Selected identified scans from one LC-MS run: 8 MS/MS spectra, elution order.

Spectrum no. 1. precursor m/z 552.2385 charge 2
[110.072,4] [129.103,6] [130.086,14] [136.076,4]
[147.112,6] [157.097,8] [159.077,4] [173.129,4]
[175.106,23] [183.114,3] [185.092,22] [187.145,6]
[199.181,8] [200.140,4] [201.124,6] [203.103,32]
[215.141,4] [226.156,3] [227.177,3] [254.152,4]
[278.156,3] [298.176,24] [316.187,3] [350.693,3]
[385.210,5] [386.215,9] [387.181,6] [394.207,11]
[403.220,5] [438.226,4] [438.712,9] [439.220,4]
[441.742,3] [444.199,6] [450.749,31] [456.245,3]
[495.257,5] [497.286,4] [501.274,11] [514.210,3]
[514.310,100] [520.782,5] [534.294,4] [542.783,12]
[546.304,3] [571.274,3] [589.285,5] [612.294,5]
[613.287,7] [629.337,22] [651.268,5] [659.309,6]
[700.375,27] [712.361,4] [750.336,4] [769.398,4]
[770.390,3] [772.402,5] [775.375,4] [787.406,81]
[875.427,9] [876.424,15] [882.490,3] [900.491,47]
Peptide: ESHVDEEMK
Chance of being right: 0.90
PTMs: none
Molecular formula: C44H70N12O19S
Monoisotopic mass: 1102.4601 Da
Precursor mass error: +2.1 ppm
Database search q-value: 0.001
Residues whose order the peaks leave open: E1-S2, D5-E7
Peak identities:
147.11  y1
278.16  y2
651.27  y5
750.34  y6
444.20  y7(2+)
129.10  y1-H2O
130.09  y1-NH3
110.07  immonium H
Another precursor seems to contribute: TTLSADPNRK, 2+, precursor 551.80. Ions: b2 203.10, b3 316.19, b4 403.22, y4 514.31, b6 589.29, y5 629.34, y6 700.38, y7 787.41, y8 900.49

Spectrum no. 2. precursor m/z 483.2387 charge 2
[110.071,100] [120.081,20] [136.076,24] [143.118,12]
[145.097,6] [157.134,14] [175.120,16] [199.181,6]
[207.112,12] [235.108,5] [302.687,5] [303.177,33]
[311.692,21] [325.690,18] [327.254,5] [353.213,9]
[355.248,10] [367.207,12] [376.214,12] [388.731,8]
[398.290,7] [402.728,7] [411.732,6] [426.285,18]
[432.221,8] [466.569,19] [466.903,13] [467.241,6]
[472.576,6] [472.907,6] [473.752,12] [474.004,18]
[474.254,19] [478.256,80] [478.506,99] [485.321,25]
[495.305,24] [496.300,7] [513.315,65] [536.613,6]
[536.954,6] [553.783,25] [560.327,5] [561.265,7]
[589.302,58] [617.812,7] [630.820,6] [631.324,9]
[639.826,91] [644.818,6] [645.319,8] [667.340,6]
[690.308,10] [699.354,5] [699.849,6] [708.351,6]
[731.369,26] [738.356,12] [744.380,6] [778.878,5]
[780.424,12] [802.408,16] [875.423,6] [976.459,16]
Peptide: YAGSSDLPR
Chance of being right: 0.90
PTMs: none
Molecular formula: C41H64N12O15
Monoisotopic mass: 964.4614 Da
Precursor mass error: +1.5 ppm
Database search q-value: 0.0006
Residues whose order the peaks leave open: G3-P8
Peak identities:
175.12  y1
731.37  y7
802.41  y8
235.11  b2
207.11  a2
136.08  immonium Y

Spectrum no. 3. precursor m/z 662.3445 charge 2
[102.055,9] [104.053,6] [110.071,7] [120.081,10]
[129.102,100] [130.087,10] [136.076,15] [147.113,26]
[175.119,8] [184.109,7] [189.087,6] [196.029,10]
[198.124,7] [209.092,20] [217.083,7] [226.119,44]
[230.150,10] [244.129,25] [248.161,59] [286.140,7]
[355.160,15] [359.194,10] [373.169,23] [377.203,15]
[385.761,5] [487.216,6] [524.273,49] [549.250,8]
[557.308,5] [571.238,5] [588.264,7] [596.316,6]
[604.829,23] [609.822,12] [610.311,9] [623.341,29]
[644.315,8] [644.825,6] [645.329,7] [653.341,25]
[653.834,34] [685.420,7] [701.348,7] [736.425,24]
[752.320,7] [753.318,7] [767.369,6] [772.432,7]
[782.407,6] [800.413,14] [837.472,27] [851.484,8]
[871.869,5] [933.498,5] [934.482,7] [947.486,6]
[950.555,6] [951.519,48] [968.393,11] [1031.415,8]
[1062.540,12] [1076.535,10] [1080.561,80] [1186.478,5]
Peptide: DKENTLVFETK
Chance of being right: 0.99
PTMs: none
Molecular formula: C58H94N14O21
Monoisotopic mass: 1322.6718 Da
Precursor mass error: +2.0 ppm
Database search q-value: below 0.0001
Residues whose order the peaks leave open: none
Peak identities:
147.11  y1
248.16  y2
377.20  y3
524.27  y4
623.34  y5
736.43  y6
837.47  y7
951.52  y8
1080.56  y9
604.83  y10(2+)
244.13  b2
373.17  b3
487.22  b4
588.26  b5
701.35  b6
800.41  b7
947.49  b8
1076.54  b9
129.10  y1-H2O
130.09  y1-NH3
230.15  y2-H2O
359.19  y3-H2O
933.50  y8-H2O
934.48  y8-NH3
1062.54  y9-H2O
596.32  y10-NH3(2+)
226.12  b2-H2O
355.16  b3-H2O
571.24  b5-NH3
782.41  b7-H2O
653.34  precursor-H2O(2+)
653.83  precursor-NH3(2+)
102.06  immonium E
120.08  immonium F

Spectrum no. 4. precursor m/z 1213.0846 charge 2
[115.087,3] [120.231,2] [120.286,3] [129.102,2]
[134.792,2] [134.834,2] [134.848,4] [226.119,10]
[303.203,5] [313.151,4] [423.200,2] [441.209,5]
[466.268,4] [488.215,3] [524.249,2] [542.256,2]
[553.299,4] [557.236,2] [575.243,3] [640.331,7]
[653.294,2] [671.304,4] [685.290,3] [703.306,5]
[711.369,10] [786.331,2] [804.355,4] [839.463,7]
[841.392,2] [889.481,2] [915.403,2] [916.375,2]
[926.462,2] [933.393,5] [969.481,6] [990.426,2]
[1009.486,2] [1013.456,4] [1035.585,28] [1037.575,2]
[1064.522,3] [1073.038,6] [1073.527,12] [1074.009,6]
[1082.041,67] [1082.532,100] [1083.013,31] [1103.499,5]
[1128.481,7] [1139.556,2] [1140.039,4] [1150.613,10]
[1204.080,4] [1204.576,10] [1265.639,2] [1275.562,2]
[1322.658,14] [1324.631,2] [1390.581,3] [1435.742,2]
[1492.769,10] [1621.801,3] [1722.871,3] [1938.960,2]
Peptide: FDPQSQTEGLGDDPVKASSYGVK
Chance of being right: 0.99
PTMs: none
Molecular formula: C105H161N27O39
Monoisotopic mass: 2424.1445 Da
Precursor mass error: +4.2 ppm
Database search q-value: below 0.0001
Residues whose order the peaks leave open: P3-Q4, P14-V15, G21-V22
Peak identities:
303.20  y3
466.27  y4
553.30  y5
640.33  y6
711.37  y7
839.46  y8
1035.59  y10
1150.61  y11
1265.64  y12
1322.66  y13
1435.74  y14
1492.77  y15
1621.80  y16
1722.87  y17
969.48  y19(2+)
1082.04  y21(2+)
1139.56  y22(2+)
488.22  b4
575.24  b5
703.31  b6
804.36  b7
933.39  b8
990.43  b9
1103.50  b10
1275.56  b12
1390.58  b13
1140.04  b22(2+)
129.10  y1-H2O
1073.04  y21-H2O(2+)
1073.53  y21-NH3(2+)
557.24  b5-H2O
685.29  b6-H2O
916.38  b8-NH3
1204.08  precursor-H2O(2+)
1204.58  precursor-NH3(2+)
226.12  internal-PQ
313.15  internal-PQS
441.21  internal-PQSQ
542.26  internal-PQSQT
671.30  internal-PQSQTE

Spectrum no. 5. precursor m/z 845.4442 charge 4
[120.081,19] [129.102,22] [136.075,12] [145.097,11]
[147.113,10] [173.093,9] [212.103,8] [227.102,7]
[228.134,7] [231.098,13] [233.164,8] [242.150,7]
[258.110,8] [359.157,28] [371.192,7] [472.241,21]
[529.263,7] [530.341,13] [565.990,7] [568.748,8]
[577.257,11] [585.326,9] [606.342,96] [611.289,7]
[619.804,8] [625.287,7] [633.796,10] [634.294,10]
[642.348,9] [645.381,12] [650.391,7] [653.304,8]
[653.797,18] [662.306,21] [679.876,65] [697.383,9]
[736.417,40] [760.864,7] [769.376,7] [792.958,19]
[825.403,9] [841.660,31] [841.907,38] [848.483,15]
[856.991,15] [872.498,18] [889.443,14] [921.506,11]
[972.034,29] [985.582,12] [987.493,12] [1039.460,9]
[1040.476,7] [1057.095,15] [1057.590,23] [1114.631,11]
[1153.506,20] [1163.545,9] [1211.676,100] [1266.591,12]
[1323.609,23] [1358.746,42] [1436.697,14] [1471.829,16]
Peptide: ATGFDGRGNYNLGITEQIIFPEINIDKINR
Chance of being right: 0.99
PTMs: none
Molecular formula: C150H236N42O47
Monoisotopic mass: 3377.7368 Da
Precursor mass error: +3.2 ppm
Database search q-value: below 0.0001
Residues whose order the peaks leave open: A1-T2, G3-Y10, N24-D26, K27-R30
Peak identities:
530.34  y4
872.50  y7
985.58  y8
1114.63  y9
1211.68  y10
606.34  y10(2+)
1358.75  y11
679.88  y11(2+)
1471.83  y12
736.42  y12(2+)
792.96  y13(2+)
856.99  y14(2+)
921.51  y15(2+)
972.03  y16(2+)
1057.10  y18(2+)
173.09  b2
1039.46  b10
1153.51  b11
577.26  b11(2+)
1266.59  b12
633.80  b12(2+)
1323.61  b13
662.31  b13(2+)
1436.70  b14
769.38  b15(2+)
848.48  y14-NH3(2+)
212.10  b3-H2O
568.75  b11-NH3(2+)
625.29  b12-NH3(2+)
653.30  b13-H2O(2+)
653.80  b13-NH3(2+)
760.86  b15-NH3(2+)
145.10  a2
227.10  internal-PE
228.13  internal-NL
231.10  internal-TE
242.15  internal-QI
258.11  internal-EQ
359.16  internal-TEQ
371.19  internal-EQI
472.24  internal-ITEQ
120.08  immonium F
136.08  immonium Y
634.29  b12(2+)+i
1057.59  y18(2+)+i

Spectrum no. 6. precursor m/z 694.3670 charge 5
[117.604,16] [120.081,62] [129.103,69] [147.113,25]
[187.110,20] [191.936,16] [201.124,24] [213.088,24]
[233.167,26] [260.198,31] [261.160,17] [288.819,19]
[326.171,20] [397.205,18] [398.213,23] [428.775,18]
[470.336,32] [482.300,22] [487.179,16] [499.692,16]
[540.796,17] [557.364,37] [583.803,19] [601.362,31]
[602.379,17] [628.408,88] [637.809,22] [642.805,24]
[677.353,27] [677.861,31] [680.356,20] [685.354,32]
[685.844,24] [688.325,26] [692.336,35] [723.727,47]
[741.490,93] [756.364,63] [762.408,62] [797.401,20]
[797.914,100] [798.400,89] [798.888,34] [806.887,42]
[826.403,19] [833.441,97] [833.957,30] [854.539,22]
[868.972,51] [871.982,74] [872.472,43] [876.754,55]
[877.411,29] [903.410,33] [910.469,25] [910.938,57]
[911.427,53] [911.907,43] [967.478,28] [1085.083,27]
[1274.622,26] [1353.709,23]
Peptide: ATDAVEKDMHSVVQTISDSKELQDVLASPIIK
Chance of being right: 0.90
PTMs: none
Molecular formula: C149H251N39O53S
Monoisotopic mass: 3466.7865 Da
Precursor mass error: +3.5 ppm
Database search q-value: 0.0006
Residues whose order the peaks leave open: A1-V12, S17-D24, P29-I30
Peak identities:
147.11  y1
260.20  y2
470.34  y4
557.36  y5
628.41  y6
741.49  y7
871.98  y16(2+)
642.81  b12(2+)
692.34  b13(2+)
756.36  b14(2+)
806.89  b15(2+)
876.75  b24(3+)
129.10  y1-H2O

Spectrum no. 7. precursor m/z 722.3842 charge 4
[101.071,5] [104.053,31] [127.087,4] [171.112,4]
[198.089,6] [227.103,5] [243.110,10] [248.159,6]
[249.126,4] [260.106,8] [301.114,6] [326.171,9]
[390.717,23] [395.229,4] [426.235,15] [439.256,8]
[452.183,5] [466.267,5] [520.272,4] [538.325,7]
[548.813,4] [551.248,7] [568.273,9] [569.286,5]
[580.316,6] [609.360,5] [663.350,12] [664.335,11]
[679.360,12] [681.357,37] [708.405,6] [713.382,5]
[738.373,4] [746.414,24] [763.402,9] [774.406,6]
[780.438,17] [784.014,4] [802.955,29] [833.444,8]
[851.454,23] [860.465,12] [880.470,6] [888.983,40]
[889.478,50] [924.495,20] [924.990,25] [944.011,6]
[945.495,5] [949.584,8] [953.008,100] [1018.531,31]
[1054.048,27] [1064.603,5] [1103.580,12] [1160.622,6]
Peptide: QNPEVLVAMGAGDIGQEIDKIKNAFTK
Chance of being right: 0.99
PTMs: none
Molecular formula: C126H208N34O41S
Monoisotopic mass: 2885.4957 Da
Precursor mass error: +4.2 ppm
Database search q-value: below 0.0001
Residues whose order the peaks leave open: Q1-N2, P3-V5, G15-I18, K20-I21, T26-K27
Peak identities:
248.16  y2
395.23  y3
466.27  y4
580.32  y5
708.41  y6
949.58  y8
1064.60  y9
746.41  y13(2+)
802.96  y14(2+)
860.47  y15(2+)
888.98  y16(2+)
924.50  y17(2+)
953.01  y18(2+)
1018.53  y19(2+)
679.36  y19(3+)
1054.05  y20(2+)
1103.58  y21(2+)
243.11  b2
568.27  b5
681.36  b6
851.45  b8
944.01  y18-H2O(2+)
452.18  b4-NH3
551.25  b5-NH3
663.35  b6-H2O
664.34  b6-NH3
763.40  b7-NH3
833.44  b8-H2O
101.07  a1
171.11  internal-VA
227.10  internal-PE
260.11  internal-AMG
301.11  internal-GAGD
326.17  internal-PEV
439.26  internal-PEVL
538.33  internal-PEVLV
609.36  internal-PEVLVA
104.05  immonium M
889.48  y16(2+)+i
924.99  y17(2+)+i

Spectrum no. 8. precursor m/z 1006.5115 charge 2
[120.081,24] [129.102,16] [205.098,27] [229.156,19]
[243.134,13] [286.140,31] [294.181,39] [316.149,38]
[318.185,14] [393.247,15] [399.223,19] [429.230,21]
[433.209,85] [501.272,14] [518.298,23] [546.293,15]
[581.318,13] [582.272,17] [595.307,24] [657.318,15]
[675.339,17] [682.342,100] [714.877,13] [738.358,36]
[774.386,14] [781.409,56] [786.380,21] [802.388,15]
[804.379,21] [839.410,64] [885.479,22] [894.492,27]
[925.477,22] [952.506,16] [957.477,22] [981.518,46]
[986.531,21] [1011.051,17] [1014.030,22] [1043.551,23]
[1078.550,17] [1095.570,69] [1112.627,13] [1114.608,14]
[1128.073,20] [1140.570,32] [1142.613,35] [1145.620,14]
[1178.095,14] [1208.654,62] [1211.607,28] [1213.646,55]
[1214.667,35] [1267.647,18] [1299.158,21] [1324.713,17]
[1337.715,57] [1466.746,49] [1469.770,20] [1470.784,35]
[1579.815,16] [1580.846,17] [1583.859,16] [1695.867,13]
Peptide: FGLDLEELNSLVSSDVFK
Chance of being right: 0.90
PTMs: none
Molecular formula: C91H142N20O31
Monoisotopic mass: 2011.0150 Da
Precursor mass error: -3.2 ppm
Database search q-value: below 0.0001
Residues whose order the peaks leave open: F1-G2, S14-D15, F17-K18
Peak identities:
294.18  y2
393.25  y3
595.31  y5
682.34  y6
781.41  y7
894.49  y8
981.52  y9
1095.57  y10
1208.65  y11
1337.72  y12
1466.75  y13
1579.82  y14
205.10  b2
318.19  b3
433.21  b4
546.29  b5
675.34  b6
804.38  b7
129.10  y1-H2O
1078.55  y10-NH3
839.41  y15-NH3(2+)
657.32  b6-H2O
786.38  b7-H2O
518.30  a5
243.13  internal-LE
286.14  internal-GLD
399.22  internal-GLDL
120.08  immonium F
Another precursor seems to contribute: GTVATGRIETGVANTGDAVDIIGM[Oxidation]GAEKLASTITGVEMFR, 4+, precursor 1007.02. Ions: y4 582.27, y6 738.36, b9 885.48, b10 986.53, b11 1043.55, y10 1140.57, b12 1142.61, y11 1211.61

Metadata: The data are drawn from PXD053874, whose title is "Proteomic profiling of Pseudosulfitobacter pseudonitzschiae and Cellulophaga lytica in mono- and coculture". Species listed for the study: Cellulophaga lytica and Pseudosulfitobacter pseudonitzschiae. Recorded for this sample: material: cells from agar colonies; medium: RMAR agar (1.2% agar). Enzyme used for proteolysis: trypsin. Acquisition details: instrument Orbitrap Exploris 480, fragmentation HCD.